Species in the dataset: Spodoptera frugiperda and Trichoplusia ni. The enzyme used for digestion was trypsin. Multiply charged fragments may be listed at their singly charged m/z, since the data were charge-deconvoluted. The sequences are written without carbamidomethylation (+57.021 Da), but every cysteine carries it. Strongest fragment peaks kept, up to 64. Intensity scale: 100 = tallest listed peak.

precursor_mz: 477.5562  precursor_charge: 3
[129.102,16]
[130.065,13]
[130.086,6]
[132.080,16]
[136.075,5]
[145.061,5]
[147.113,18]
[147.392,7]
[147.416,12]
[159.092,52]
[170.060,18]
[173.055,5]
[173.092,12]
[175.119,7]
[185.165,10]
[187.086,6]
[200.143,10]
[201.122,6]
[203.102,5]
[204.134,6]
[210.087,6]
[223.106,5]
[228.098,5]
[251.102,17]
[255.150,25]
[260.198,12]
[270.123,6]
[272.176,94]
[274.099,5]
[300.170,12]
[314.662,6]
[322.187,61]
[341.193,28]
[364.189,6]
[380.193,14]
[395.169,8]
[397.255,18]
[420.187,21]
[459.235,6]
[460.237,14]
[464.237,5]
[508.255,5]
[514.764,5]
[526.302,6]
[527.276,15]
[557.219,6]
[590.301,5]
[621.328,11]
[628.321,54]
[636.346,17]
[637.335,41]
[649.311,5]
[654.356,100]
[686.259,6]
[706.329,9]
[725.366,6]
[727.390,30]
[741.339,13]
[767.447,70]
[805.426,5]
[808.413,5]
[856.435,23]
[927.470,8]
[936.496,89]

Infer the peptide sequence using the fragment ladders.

The 3+ precursor at m/z 477.5562 corresponds to a neutral mass of 1429.647 Da.

y series read C-terminus first; origin at water plus a proton (19.018):
y1 147.113: +128.095 = K
y2 204.134: +57.021 = G
y3 341.193: +137.059 = H
y4 527.276: +186.083 = W
y5 628.321: +101.045 = T
y6 727.390: +99.069 = V
y7 856.435: +129.045 = E
y8 927.470: +71.035 = A
Gap from the last y ion to MH+: 503.18 = an unread stretch

From a start of one proton (1.007), the b ions read from the N-terminal end:
b2 173.055: +172.048 = possibly D + G
b3 274.099: +101.044 = T

Across the two ladders, b 274.099 to the complement of y 927.470: 230.09 = possibly E + T, or M + V

These singly charged ions give only part of the sequence: [gap 172.048]T[gap 230.09]AEVTWHGK.

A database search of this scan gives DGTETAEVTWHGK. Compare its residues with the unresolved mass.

DG weighs 172.048, for the gap of 172.048.
ET weighs 230.090, for the gap of 230.09.
The whole peptide comes to 1429.647 Da, against 1429.647 measured.

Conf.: high
Annotation: 147.113 is y1 +K, 204.134 is y2 +G, 341.193 is y3 +H, 527.276 is y4 +W, 628.321 is y5 +T, 314.662 is y5++, 727.390 is y6 +V, 856.435 is y7 +E, 927.470 is y8 +A, 464.237 is y8++, 514.764 is y9++ +T, 173.055 is b2 +DG, 274.099 is b3 +T, 129.102 is y1-H2O, 130.086 is y1-NH3, 649.311 is y12-H2O++, 557.219 is b6-H2O, 686.259 is b7-H2O, 145.061 is a2, 159.092 is immonium W